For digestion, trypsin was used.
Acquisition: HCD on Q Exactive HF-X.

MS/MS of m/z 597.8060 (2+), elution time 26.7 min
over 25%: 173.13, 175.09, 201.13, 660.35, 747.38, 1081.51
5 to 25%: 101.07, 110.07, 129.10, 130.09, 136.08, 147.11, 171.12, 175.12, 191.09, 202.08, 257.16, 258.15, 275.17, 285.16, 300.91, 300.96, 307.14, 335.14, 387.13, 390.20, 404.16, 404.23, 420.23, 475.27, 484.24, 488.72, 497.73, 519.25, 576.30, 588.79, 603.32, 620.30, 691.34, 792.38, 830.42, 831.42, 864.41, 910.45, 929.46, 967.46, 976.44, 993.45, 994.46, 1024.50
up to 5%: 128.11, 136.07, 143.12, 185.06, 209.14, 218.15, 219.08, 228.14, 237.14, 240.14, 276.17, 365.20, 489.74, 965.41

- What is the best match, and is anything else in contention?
  IGGGYSGQAGATR
Probability correct: 99%
Other possibilities: none

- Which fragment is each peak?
  175.12 (y1) | 276.17 (y2) | 404.23 (y4) | 475.27 (y5) | 660.35 (y7) | 747.38 (y8) | 910.45 (y9) | 967.46 (y10) | 484.24 (y10(2+)) | 1024.50 (y11) | 1081.51 (y12) | 171.12 (b2) | 228.14 (b3) | 285.16 (b4) | 143.12 (a2) | 257.16 (a4) | 335.14 (internal-GGGY) | 101.07 (immonium Q) | 136.08 (immonium Y)

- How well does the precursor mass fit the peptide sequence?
  Expected m/z 597.7967; deviation +15.5 ppm.

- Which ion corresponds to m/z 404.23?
  The peak at m/z 404.23 comes from y4, that is, the last 4 residues (GATR), charge 1+.

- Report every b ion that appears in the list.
  b2, b3 and b4.